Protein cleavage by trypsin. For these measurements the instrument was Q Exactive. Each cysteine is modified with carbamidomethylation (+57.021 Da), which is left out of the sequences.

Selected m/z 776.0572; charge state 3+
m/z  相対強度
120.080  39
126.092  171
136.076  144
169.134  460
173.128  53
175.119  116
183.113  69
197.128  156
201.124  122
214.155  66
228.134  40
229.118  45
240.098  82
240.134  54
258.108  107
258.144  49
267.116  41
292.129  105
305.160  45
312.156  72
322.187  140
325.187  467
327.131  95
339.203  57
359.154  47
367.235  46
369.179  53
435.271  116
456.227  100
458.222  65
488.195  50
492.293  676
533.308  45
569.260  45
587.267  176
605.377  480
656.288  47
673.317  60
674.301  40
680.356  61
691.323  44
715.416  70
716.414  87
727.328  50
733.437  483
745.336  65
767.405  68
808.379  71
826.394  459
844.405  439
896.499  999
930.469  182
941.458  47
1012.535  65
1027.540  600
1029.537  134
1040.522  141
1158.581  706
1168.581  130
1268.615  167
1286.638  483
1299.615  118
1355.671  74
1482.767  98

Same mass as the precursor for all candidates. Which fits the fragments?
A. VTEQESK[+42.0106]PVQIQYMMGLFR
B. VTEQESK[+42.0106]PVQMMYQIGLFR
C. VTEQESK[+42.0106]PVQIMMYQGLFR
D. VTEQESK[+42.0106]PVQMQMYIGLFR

(B)

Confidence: fairly high, 90%
Assignments: {"y1": 175.119, "y2": 322.187, "y3": 435.271, "y4": 492.293, "y5": 605.377, "y6": 733.437, "y7": 896.499, "y8": 1027.540, "y9": 1158.581, "y10": 1286.638, "y12": 1482.767, "b2": 201.124, "b4": 458.222, "b5": 587.267, "b6": 674.301, "b7": 844.405, "b8": 941.458, "b9": 1040.522, "b10": 1168.581, "b11": 1299.615, "y2-NH3": 305.160, "y6-NH3": 716.414, "b2-H2O": 183.113, "b3-H2O": 312.156, "b5-H2O": 569.260, "b6-H2O": 656.288, "b7-H2O": 826.394, "a2": 173.128, "a9": 1012.535, "int. PV-CO": 169.134, "int. PV": 197.128, "int. VQ": 228.134, "int. EQ-H2O": 240.098, "int. SK[+42.0106]-H2O": 240.134, "int. EQ": 258.108, "int. SK[+42.0106]": 258.144, "int. YQ": 292.129, "int. PVQ": 325.187, "int. TEQ": 359.154, "int. K[+42.0106]PV": 367.235, "int. PVQM": 456.227, "Imm-F": 120.080, "Imm-K(ac)-NH3": 126.092, "Imm-Y": 136.076}